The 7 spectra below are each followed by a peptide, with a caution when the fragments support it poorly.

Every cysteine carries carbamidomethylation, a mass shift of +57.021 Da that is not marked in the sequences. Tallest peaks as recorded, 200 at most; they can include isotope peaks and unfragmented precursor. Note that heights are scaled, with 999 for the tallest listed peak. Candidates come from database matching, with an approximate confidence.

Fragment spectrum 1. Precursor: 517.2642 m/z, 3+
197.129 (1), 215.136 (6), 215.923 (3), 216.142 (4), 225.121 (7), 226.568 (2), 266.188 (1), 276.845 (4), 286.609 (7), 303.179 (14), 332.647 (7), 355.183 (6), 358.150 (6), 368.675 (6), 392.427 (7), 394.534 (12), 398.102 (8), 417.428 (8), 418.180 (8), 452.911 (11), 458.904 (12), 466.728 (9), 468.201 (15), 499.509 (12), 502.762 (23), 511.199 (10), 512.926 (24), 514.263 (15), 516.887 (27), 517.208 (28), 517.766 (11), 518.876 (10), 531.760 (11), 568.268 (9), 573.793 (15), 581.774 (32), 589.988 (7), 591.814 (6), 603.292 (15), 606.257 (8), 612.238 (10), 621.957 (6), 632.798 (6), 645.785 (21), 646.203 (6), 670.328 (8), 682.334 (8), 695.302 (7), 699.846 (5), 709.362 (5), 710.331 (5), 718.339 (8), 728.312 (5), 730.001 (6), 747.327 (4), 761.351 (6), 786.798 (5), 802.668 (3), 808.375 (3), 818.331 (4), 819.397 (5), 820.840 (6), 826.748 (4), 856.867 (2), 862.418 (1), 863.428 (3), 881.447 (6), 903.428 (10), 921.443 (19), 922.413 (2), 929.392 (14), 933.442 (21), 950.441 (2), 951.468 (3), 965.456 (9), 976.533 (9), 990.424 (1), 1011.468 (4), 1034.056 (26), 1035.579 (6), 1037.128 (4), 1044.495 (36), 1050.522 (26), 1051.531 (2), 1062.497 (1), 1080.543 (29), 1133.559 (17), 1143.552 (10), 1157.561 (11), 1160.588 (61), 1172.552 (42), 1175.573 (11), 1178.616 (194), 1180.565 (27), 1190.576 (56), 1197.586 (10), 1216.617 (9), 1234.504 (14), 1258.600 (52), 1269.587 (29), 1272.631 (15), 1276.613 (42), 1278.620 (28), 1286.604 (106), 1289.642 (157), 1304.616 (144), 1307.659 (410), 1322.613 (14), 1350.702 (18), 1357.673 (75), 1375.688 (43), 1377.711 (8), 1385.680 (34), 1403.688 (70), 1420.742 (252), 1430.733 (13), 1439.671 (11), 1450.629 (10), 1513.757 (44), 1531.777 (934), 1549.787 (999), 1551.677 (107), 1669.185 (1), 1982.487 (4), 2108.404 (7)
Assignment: no reliable match

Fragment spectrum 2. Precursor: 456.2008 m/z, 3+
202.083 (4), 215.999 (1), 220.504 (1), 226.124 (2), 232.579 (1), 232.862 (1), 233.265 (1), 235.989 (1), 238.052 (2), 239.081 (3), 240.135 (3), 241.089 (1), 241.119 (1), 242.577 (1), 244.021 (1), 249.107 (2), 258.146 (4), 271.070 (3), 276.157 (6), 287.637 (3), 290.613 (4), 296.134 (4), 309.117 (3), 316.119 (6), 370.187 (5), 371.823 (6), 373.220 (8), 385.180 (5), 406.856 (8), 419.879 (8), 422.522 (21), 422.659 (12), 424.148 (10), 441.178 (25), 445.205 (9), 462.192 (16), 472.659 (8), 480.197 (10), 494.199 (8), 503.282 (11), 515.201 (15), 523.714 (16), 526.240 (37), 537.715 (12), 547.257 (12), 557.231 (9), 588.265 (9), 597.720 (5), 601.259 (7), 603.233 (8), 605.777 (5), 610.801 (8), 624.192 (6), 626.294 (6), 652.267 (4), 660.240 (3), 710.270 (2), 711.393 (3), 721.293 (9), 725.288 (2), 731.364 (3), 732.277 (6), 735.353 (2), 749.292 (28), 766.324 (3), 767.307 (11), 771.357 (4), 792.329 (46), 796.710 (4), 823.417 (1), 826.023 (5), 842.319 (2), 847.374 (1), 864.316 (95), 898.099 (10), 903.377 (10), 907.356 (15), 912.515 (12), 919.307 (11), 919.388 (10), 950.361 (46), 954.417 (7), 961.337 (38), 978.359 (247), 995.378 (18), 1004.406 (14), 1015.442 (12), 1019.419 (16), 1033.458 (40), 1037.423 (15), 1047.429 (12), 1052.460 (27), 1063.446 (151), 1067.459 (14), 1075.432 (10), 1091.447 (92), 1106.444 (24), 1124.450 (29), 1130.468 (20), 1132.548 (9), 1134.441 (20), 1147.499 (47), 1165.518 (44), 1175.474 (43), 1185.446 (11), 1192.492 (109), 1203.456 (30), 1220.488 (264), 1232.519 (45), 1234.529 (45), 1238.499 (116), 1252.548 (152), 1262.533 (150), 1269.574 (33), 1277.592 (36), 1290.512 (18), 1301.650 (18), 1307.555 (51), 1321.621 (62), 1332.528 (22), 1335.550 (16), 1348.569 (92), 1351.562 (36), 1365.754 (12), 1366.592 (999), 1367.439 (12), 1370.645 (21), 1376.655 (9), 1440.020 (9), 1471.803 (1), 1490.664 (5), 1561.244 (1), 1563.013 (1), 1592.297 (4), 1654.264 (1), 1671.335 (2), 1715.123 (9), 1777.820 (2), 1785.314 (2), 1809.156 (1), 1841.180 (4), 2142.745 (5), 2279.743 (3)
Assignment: NSNPALNDNLEK plus a calcium ion in place of two protons (+37.947 Da), site not determined
Match probability: 90%
Taxon: Homo sapiens
Fragment annotation:
b2: 202.083
y2-H2O: 258.146
y2: 276.157
y4: 503.282
y9^2+: 526.240
b8: 864.316
a9: 950.361
y8: 954.417
b9-NH3: 961.337
b9: 978.359
y9-H2O: 1033.458
a10: 1063.446
b10: 1091.447
y10-H2O: 1147.499
y10: 1165.518
a11: 1192.492
b11-NH3: 1203.456
b11: 1220.488
y11-H2O: 1234.529
y11: 1252.548
p: 1366.592

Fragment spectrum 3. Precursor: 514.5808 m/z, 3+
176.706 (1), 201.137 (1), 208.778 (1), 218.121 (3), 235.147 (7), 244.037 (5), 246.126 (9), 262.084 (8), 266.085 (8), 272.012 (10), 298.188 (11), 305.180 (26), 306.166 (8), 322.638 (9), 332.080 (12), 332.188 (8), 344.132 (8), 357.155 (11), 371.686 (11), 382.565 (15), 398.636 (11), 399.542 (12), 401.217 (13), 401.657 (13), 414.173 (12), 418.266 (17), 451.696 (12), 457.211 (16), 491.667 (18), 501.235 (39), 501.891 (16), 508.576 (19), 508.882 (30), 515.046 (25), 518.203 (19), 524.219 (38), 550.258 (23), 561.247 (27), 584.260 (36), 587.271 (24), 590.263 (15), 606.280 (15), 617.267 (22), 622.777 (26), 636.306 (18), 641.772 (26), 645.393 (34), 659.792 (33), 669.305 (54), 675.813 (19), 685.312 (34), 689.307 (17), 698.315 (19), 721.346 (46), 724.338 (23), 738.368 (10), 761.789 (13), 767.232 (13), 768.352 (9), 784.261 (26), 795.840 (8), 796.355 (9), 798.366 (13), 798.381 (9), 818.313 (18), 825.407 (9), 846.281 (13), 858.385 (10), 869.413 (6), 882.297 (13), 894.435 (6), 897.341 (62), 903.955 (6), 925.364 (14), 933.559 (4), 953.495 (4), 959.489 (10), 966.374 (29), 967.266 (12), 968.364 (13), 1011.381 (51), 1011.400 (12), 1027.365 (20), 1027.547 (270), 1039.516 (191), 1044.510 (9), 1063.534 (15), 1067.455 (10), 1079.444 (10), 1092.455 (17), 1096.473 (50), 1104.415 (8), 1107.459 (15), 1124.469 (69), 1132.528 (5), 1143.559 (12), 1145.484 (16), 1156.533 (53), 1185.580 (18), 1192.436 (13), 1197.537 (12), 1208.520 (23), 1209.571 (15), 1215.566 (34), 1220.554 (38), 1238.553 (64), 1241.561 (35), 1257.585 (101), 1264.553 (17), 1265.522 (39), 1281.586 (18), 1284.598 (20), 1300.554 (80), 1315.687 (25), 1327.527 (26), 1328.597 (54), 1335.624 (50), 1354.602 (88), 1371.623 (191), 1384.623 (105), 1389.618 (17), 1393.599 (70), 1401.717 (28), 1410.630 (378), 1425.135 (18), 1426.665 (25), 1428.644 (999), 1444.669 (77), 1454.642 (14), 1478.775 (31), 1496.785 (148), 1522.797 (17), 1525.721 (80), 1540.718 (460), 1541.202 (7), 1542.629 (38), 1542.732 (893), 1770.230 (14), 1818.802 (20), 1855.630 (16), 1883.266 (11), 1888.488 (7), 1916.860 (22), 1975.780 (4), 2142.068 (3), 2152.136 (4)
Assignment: IGNTGGMLDNILASK with a calcium ion in place of two protons (+37.947 Da); the site is not settled
Match probability: 90%
Taxon: Homo sapiens
Fragment annotation:
y3: 305.180
y4: 418.266
p-H2O^3+: 508.576
y10^2+: 550.258
y6: 645.393
y7: 798.366
b9: 897.341
b10: 1011.381
a11: 1096.473
b11: 1124.469
y11: 1156.533
y12: 1257.585
y13-NH3: 1354.602
y13: 1371.623
y14-H2O: 1410.630
y14: 1428.644

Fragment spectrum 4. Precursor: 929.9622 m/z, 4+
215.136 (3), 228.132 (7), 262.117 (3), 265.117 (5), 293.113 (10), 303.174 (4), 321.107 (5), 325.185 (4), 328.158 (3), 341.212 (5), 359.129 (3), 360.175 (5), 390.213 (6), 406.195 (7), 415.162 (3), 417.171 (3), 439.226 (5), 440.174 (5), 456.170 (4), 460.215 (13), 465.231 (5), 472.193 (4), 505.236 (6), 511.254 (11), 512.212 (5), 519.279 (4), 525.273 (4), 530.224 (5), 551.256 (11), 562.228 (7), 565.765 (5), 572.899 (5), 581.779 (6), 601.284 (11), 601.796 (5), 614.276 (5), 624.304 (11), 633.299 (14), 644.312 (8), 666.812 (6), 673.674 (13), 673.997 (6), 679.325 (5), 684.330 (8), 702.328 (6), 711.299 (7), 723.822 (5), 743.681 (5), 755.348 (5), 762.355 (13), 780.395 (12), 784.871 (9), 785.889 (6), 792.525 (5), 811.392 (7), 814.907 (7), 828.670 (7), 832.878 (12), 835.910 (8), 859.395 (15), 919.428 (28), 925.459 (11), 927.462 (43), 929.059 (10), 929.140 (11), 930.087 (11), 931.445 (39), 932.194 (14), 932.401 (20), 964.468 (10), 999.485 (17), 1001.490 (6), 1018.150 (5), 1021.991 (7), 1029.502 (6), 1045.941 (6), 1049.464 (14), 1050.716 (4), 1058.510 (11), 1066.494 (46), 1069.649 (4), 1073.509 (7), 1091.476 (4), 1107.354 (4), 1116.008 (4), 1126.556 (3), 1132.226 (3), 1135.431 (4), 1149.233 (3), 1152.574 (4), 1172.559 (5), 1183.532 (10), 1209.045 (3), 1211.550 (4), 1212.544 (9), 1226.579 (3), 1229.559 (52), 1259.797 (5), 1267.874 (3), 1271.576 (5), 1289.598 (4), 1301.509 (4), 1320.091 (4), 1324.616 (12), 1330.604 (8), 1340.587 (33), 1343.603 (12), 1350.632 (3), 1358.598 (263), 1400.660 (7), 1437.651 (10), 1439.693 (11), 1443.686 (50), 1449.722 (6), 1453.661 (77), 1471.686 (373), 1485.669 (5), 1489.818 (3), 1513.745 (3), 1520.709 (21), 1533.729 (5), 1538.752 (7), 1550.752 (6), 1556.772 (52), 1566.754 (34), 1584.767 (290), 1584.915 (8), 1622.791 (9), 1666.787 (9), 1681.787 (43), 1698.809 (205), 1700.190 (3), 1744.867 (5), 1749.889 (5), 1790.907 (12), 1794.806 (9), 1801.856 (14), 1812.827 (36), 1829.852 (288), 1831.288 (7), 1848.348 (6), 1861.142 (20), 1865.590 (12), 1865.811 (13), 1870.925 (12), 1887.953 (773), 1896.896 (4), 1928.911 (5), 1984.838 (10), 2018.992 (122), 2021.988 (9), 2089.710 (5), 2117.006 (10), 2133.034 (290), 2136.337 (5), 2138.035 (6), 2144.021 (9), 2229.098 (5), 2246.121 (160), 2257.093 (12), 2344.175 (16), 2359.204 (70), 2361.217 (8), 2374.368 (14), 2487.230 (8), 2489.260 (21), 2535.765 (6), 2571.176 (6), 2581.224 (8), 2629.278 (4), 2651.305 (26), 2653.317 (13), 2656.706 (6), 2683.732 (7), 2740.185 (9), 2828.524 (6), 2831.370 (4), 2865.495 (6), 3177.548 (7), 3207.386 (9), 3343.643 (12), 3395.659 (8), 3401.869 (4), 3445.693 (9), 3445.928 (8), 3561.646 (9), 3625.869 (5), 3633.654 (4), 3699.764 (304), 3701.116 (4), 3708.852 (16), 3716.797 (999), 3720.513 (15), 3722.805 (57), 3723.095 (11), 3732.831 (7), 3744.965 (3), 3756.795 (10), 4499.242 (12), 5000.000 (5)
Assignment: FNKDQQSAFYEILNMPNLNEEQRN(+0.98)GFIQSLK
Match probability: 45%
Also possible: FNKDQQSAFYEILNMPNLNEEQR(+0.98)NGFIQSLK (prob. 10%); FNKDQQSAFYEILNMPNLN(+0.98)EEQRNGFIQSLK (prob. 10%); FNKDQQSAFYEILNMPNLNEEQRNGFIQ(+0.98)SLK (prob. 10%)
These differ only in where the modification sits.
Fragment annotation (best match):
b2: 262.117
int YE-CO: 265.117
int YE: 293.113
int PNL: 325.185
b3: 390.213
int YEI: 406.195
int PNLN: 439.226
b8^2+: 460.215
b4: 505.236
int YEIL: 519.279
b5: 633.299
y17^3+: 673.674
b8: 919.428
p-H2O^4+: 925.459
y17-NH3^2+: 1001.490
b9-NH3: 1049.464
y18-NH3^2+: 1058.510
b9: 1066.494
y29^3+: 1152.574
b10-H2O: 1211.550
b10: 1229.559
a11: 1330.604
b11-H2O: 1340.587
b11: 1358.598
a12: 1443.686
y12: 1449.722
b12-H2O: 1453.661
b12: 1471.686
a13: 1556.772
b13-H2O: 1566.754
b13: 1584.767
b14-NH3: 1681.787
b14: 1698.809
y15: 1790.907
a15: 1801.856
b15-NH3: 1812.827
b15: 1829.852
y16-NH3: 1870.925
y16: 1887.953
y17: 2018.992
y18: 2133.034
y19-NH3: 2229.098
y19: 2246.121
y20: 2359.204
y22: 2651.305
p: 3716.797

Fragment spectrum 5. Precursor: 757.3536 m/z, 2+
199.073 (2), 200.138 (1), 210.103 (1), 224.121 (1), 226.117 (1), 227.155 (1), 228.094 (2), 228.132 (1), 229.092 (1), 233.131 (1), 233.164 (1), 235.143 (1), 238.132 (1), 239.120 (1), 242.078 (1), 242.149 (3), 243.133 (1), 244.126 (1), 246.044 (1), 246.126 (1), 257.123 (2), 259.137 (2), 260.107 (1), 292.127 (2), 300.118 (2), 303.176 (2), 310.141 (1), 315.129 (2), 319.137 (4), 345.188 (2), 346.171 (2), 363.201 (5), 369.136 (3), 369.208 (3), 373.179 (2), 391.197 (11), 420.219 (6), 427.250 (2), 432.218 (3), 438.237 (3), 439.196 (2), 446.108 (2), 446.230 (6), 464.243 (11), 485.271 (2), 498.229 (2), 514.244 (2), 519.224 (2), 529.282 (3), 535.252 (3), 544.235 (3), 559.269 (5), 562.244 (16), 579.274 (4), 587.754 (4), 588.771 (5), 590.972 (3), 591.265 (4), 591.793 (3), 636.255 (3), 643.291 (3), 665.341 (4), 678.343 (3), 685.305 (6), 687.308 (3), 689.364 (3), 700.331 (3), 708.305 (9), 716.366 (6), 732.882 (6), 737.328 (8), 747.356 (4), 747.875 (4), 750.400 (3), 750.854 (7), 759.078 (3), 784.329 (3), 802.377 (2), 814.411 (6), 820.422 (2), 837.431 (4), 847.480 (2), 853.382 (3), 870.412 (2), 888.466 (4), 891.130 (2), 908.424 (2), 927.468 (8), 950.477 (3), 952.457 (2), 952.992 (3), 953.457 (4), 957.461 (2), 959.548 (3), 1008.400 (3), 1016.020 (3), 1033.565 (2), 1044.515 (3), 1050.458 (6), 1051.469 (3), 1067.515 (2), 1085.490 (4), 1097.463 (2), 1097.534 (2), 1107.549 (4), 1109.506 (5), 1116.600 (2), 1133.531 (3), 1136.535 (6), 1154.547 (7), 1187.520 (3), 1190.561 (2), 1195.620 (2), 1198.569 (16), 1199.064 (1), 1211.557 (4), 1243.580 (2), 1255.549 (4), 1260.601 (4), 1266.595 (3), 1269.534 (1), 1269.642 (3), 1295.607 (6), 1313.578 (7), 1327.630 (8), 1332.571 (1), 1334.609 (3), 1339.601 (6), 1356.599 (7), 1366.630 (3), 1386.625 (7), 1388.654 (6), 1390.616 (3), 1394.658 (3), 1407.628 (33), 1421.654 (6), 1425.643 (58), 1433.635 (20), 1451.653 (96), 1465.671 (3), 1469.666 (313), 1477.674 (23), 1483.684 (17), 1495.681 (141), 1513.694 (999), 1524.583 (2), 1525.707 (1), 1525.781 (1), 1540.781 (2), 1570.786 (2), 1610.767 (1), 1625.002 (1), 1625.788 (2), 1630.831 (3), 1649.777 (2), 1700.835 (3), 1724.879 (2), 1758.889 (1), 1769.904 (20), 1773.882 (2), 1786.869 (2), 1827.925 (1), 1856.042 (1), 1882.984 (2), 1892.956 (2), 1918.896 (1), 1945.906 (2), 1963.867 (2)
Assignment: WELLQQVDTSTR with a calcium ion in place of two protons (+37.947 Da) (unlocalised)
Match probability: 40%
Fragment annotation:
y2-NH3: 259.137
y3-H2O: 345.188
y3-NH3: 346.171
y3: 363.201
y4-H2O: 446.230
y4: 464.243
b4-H2O: 562.244
y5: 579.274
y6: 678.343
b5: 708.305
b8: 1050.458
b8 isotope: 1051.469
y11: 1327.630
b11: 1339.601
p: 1513.694

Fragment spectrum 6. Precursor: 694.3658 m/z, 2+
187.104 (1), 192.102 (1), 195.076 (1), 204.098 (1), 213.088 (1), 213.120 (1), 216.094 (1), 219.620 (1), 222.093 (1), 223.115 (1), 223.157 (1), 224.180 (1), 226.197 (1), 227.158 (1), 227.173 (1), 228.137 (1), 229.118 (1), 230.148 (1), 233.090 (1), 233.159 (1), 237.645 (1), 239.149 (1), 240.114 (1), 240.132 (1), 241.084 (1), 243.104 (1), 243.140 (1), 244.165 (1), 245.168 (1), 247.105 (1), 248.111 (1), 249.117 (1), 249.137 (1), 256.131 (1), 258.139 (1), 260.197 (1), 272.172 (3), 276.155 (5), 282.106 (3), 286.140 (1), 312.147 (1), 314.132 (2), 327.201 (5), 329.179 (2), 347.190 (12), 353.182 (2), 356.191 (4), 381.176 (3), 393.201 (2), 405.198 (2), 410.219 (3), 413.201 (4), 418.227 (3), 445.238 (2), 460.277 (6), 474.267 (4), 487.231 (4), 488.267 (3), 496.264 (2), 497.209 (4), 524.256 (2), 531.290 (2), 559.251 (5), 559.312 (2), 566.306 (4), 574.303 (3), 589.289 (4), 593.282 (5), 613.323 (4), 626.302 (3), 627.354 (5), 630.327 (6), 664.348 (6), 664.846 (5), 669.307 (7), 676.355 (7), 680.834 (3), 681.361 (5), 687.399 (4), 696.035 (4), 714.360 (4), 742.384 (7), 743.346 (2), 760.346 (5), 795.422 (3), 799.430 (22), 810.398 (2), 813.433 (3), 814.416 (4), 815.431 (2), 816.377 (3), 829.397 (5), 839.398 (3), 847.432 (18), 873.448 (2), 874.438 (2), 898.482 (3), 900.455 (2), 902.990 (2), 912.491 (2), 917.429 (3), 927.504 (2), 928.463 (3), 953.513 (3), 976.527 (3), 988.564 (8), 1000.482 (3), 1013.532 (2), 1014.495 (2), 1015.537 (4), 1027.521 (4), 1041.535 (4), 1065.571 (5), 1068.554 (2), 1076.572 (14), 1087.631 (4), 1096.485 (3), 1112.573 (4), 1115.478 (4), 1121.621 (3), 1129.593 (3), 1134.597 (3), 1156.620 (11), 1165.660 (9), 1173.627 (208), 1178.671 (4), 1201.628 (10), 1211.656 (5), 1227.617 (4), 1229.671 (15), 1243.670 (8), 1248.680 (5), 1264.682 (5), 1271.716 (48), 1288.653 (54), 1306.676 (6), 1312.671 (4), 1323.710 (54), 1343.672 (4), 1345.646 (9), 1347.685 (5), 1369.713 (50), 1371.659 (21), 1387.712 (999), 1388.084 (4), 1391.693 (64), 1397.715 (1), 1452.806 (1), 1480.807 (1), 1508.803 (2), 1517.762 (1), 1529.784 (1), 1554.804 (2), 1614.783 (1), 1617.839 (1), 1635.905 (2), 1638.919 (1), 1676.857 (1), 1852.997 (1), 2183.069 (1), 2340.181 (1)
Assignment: VDPTKCNLLAEK
Match probability: 90%
PTMs: only the fixed ones | Molecular formula: C59H102N16O20S | Monoisotopic mass: 1386.7177 Da | Taxon: Bos taurus
Fragment annotation:
a2: 187.104
y2: 276.155
y3-H2O: 329.179
y3: 347.190
b4: 413.201
y4: 460.277
y8^2+: 488.267
y6: 687.399
y7: 847.432
b9: 1041.535
y9: 1076.572
b10: 1112.573
y10: 1173.627
y11: 1288.653
p: 1387.712

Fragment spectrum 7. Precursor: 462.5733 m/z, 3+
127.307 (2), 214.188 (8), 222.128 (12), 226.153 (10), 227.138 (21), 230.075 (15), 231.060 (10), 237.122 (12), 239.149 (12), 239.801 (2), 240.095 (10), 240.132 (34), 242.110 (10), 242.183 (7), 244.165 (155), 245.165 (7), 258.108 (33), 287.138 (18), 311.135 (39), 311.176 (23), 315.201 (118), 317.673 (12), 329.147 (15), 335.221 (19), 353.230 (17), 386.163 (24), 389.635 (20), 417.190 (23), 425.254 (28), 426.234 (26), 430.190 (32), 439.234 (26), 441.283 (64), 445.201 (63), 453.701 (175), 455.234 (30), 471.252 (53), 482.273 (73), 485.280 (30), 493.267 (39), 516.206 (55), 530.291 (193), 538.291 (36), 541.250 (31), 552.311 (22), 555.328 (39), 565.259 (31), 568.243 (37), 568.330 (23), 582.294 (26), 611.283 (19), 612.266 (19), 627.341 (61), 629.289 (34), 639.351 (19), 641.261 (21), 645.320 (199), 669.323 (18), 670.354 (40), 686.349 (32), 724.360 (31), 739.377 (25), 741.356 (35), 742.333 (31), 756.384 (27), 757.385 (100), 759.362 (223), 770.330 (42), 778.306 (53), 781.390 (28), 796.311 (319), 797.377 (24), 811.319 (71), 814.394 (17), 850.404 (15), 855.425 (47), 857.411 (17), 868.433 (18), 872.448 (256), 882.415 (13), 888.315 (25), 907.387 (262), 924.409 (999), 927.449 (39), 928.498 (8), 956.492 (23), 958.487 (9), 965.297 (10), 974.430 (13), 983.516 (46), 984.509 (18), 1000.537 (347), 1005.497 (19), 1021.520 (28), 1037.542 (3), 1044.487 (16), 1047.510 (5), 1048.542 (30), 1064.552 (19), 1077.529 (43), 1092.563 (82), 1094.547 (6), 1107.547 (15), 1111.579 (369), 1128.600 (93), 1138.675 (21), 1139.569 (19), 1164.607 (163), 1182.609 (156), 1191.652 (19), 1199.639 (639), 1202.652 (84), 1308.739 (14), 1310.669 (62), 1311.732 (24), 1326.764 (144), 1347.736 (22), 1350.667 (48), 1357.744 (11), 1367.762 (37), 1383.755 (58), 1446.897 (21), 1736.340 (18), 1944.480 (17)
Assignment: GEAQKLNDSQAPK
Match probability: 99%
PTMs: none | Molecular formula: C57H96N18O22 | Monoisotopic mass: 1384.6947 Da | Taxon: Staphylococcus aureus
Fragment annotation:
y2-H2O: 226.153
y2-NH3: 227.138
int ND: 230.075
b3-H2O: 240.095
int KL: 242.183
y2: 244.165
y2 isotope: 245.165
b3: 258.108
int EAQ-H2O: 311.135
y3: 315.201
int EAQ: 329.147
b4: 386.163
y4-NH3: 426.234
int LNDS: 430.190
int AQKL: 441.283
int KLND: 471.252
y5: 530.291
b6: 627.341
y6: 645.320
b7-NH3: 724.360
y7-H2O: 741.356
y7-NH3: 742.333
y7: 759.362
y8-NH3: 855.425
y8: 872.448
y9-NH3: 983.516
y9: 1000.537
y10-NH3: 1111.579
y10: 1128.600
y11-NH3: 1182.609
y11: 1199.639
y12-H2O: 1310.669

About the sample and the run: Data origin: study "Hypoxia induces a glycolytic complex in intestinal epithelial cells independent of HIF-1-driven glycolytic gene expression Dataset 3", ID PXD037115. Species of origin: Homo sapiens. The proteins were cleaved with trypsin. Measured on Q Exactive. Processing: isotope clusters collapsed and converted to charge 1; other peaks left as measured.